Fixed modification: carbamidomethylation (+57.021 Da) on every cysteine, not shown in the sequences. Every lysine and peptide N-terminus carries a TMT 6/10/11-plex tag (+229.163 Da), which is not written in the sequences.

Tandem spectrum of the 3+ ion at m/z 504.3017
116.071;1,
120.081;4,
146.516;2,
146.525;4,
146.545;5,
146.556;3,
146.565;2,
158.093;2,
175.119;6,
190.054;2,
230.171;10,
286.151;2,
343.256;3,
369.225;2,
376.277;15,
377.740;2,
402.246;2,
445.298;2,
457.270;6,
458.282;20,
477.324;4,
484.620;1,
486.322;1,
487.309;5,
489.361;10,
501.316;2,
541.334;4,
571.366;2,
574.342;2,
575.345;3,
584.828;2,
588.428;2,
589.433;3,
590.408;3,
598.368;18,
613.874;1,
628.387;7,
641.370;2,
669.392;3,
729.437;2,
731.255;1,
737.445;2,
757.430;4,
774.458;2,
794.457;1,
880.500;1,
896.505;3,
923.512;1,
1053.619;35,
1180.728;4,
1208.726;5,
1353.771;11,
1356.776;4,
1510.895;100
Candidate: IDLGERPVVQR
Certainty: 0.99
Molecular formula: C63[13C]4H116N19[15N]O19; Mass error: +0.2 ppm; Intensity explained: 70%; Bonds covered: 10 of 10; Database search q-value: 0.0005; Protein's organism: Mus musculus
Peak annotations: y1-NH3 = 158.09, y1 = 175.12, whole tag = 230.17, y2-NH3 = 286.15, b1 = 343.26, y6-NH3(2+) = 369.23, y6(2+) = 377.74, y3 = 402.25, b6(2+) = 457.27, b2 = 458.28, y4 = 501.32, b3 = 571.37, y10(2+) = 584.83, y5 = 598.37, b4 = 628.39, a5 = 729.44, y6-NH3 = 737.45, b5 = 757.43, b6-NH3 = 896.51, y8-NH3 = 923.51, y9 = 1053.62, a9 = 1180.73, b9 = 1208.73, precursor = 1510.90

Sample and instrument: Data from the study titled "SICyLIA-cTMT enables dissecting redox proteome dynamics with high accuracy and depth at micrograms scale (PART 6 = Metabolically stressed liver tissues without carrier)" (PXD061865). Taxonomy: Mus musculus. Sample conditions: strain: C57BL/6J background; material: liver; tmt channels: wild type and ob/ob mouse livers. Protein digestion was performed with trypsin. Which instrument? Orbitrap Fusion Lumos. Fragments with a clear isotope pattern were recalculated as singly charged ions.